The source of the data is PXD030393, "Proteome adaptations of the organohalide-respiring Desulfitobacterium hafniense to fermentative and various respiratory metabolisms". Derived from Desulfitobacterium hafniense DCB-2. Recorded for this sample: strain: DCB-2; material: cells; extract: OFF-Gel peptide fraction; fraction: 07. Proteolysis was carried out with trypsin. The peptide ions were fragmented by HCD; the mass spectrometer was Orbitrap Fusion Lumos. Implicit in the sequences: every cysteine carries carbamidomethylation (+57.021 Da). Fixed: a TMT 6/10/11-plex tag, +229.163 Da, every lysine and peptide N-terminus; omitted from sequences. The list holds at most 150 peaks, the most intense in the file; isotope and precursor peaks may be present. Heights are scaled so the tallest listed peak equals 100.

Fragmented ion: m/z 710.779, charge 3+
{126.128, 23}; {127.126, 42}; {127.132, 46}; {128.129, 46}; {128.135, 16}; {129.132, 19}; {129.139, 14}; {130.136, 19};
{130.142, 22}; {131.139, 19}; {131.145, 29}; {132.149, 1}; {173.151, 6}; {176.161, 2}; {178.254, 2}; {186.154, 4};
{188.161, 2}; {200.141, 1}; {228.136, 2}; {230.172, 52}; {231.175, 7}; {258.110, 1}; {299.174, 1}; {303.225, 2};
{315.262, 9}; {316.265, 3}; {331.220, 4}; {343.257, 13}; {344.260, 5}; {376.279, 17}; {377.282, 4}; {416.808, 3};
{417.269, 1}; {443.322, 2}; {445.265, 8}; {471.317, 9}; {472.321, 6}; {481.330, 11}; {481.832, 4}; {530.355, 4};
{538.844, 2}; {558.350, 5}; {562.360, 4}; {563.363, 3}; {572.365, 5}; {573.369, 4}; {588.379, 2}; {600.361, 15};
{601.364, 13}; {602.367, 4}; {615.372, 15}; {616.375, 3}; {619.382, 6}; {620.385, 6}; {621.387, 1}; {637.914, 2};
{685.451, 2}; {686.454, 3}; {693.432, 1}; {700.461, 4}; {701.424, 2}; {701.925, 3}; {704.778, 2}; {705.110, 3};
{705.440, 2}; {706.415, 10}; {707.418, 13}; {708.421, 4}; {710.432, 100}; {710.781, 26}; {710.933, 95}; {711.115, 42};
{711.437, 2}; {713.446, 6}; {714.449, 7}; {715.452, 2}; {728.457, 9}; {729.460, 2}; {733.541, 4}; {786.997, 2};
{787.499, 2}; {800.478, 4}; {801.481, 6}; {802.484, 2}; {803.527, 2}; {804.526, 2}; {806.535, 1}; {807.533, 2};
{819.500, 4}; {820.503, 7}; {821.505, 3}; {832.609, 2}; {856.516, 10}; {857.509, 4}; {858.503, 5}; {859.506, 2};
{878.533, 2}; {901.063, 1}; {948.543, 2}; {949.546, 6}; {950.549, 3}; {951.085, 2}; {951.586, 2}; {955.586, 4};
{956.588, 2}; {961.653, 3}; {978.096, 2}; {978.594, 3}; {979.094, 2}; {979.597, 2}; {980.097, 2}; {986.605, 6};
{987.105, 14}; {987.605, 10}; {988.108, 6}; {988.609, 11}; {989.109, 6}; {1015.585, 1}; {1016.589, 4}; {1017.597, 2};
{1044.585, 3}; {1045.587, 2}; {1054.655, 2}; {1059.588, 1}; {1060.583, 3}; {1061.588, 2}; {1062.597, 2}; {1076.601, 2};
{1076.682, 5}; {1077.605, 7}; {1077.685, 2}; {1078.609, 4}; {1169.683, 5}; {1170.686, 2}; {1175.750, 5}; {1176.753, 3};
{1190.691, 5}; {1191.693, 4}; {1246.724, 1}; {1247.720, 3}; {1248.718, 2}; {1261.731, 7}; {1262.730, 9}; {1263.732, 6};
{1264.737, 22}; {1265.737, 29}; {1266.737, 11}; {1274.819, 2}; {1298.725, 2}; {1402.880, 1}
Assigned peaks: reporter ion at 126.128, reporter ion at 127.126, reporter ion at 127.132, reporter ion at 128.129, reporter ion at 128.135, reporter ion at 129.132, reporter ion at 129.139, reporter ion at 130.136, reporter ion at 130.142, reporter ion at 131.139, reporter ion at 131.145, reporter ion iso1 at 132.149, whole tag at 230.172, whole tag iso1 at 231.175, internal GIQ at 299.174, a1 at 303.225, b1 at 331.220, y1 at 376.279, y1 iso1 at 377.282, y3^2 at 416.808, a2 at 417.269, b2 at 445.265, y4^2 at 481.330, y4^2 iso1 at 481.832, a3 at 530.355, y5^2 at 538.844, b3 at 558.350, y6^2 at 588.379, b4 at 615.372, b4 iso1 at 616.375, y7^2 at 637.914, y8-NH3^2 at 693.432, a5 at 700.461, p-H2O^3 at 704.778, p-NH3^3 at 705.110, p-NH3^3 iso1 at 705.440, p^3 at 710.781, p^3 iso1 at 711.115, b5 at 728.457, b5 iso1 at 729.460, y2 at 733.541, y10^2 at 786.997, y10^2 iso1 at 787.499, y3 at 832.609, b6 at 856.516, b7 at 955.586, b7 iso1 at 956.588, y4 at 961.653, b8 at 1054.655, y5 at 1076.682, y5 iso1 at 1077.685, b9 at 1169.683, b9 iso1 at 1170.686, y6 at 1175.750, y6 iso1 at 1176.753, y7 at 1274.819, b10 at 1298.725, y8 at 1402.880
Sequence: TNLGIQVVDEVKK
Confidence: very strong, 99%
Calculated mass: 2129.3028 Da
Matched intensity: 49%
Backbone bonds with an ion: 12 of 12
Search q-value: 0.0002
Neutral mass: 2129.315 Da
Stretches of unproven order: none